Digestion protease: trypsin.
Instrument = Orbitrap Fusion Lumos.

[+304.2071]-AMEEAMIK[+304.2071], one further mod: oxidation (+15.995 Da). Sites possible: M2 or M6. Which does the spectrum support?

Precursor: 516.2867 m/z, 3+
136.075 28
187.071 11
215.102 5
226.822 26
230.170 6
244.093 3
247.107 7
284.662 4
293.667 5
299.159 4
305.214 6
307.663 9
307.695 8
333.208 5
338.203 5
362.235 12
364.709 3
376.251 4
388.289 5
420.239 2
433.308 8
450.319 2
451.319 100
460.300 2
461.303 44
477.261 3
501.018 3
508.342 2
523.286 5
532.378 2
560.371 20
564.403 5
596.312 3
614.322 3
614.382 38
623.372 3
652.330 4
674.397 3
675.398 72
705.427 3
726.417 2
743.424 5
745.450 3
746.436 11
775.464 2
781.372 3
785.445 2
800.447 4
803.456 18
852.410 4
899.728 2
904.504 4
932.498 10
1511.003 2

[+304.2071]-AM[+15.9949]EEAMIK[+304.2071], modified at M2. For b2 at 523.286, b3 at 652.330 and b5 at 852.410, M2 gives a match and placement on M6 gives none.

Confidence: near certain
Fragment assignments:
y1	451.32
y1-H2O	433.31
tag ion	305.21
y2	564.40
b2	523.29
b5	852.41
b1	376.25
b3	652.33
b4	781.37
Probable second peptide in the scan: [+304.2071]-GVVDAGEYK[+304.2071], charge 3, m/z 515.96; its peaks: b2 461.30, b3 560.37, y2 614.38, b4 675.40, y3 743.42, b5 746.44, y4 800.45, b6 803.46, b7 932.50